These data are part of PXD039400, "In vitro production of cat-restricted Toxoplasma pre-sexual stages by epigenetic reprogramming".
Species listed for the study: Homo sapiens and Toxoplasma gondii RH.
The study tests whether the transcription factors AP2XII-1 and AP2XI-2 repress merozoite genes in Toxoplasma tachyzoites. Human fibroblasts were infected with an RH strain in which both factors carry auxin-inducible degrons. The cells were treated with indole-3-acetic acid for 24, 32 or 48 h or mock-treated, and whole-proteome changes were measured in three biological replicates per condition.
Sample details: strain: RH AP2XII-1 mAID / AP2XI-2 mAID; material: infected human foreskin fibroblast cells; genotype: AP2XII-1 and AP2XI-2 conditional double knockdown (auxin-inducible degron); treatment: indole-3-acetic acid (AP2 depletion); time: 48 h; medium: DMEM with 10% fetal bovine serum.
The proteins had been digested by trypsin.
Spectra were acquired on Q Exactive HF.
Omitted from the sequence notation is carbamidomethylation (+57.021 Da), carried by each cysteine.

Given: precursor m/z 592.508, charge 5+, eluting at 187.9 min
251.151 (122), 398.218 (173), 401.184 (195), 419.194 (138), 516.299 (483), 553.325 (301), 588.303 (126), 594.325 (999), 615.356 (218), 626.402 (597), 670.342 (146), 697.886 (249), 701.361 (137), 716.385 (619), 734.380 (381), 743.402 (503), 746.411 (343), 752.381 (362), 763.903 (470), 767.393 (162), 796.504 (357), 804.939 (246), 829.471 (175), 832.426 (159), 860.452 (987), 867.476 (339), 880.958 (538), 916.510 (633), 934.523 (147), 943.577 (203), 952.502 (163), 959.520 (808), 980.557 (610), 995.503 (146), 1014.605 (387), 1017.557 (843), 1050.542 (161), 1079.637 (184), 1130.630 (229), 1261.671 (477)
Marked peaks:
- y4, 553.325
- y5 +Y, 716.385
- y6 +L, 829.471
- y7 +S, 916.510
- y8 +T, 1017.557
- y9 +I, 1130.630
- y10 +M, 1261.671
- y12++ +HQ, 763.903
- y13++ +H, 832.426
- y14++ +P, 880.958
- b4, 419.194
- y17-NH3++, 1050.542
- b4-H2O, 401.184
Top candidate: M[+15.9949]ASLPVNLELNPHHQMITSLYHLQR [90%]
Modified residues: oxidation on M1
Matched intensity: 34%
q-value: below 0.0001
Neutral mass: 2957.504 Da
Stretches of unproven order: M1-L4, P5-N11, H14-Q15, H22-R25